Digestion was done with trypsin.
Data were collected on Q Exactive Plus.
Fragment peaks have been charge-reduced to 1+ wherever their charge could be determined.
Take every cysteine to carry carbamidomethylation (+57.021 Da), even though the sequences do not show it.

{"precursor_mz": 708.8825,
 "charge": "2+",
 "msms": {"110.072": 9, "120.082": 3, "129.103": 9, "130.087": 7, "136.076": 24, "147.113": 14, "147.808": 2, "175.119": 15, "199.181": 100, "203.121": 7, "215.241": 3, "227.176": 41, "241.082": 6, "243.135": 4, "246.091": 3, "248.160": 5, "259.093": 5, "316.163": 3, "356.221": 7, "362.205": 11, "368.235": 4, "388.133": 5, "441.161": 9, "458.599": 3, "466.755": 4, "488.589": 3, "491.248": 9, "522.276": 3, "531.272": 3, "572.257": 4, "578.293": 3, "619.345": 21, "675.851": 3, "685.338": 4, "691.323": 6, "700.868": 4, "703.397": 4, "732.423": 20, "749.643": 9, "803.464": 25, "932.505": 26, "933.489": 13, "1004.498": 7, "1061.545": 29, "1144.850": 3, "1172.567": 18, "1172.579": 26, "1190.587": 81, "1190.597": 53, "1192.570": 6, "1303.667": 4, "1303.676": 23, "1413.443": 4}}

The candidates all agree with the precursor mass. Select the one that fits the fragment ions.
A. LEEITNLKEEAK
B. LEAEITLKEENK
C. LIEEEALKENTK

Answer: C (LIEEEALKENTK).

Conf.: confident, 99%
Interpreted peaks: 129.10 y1-H2O, 130.09 y1-NH3, 147.11 y1, 199.18 a2, 227.18 b2, 241.08 int(EE-H2O), 243.14 int(IE), 248.16 y2, 259.09 int(EE), 356.22 b3, 362.21 y3, 388.13 int(EEE), 466.76 y8++, 491.25 y4, 522.28 y9-H2O++, 531.27 y9++, 619.35 y5, 685.34 b6, 732.42 y6, 803.46 y7, 932.51 y8, 1061.55 y9, 1172.58 y10-H2O, 1190.59 y10, 1303.68 y11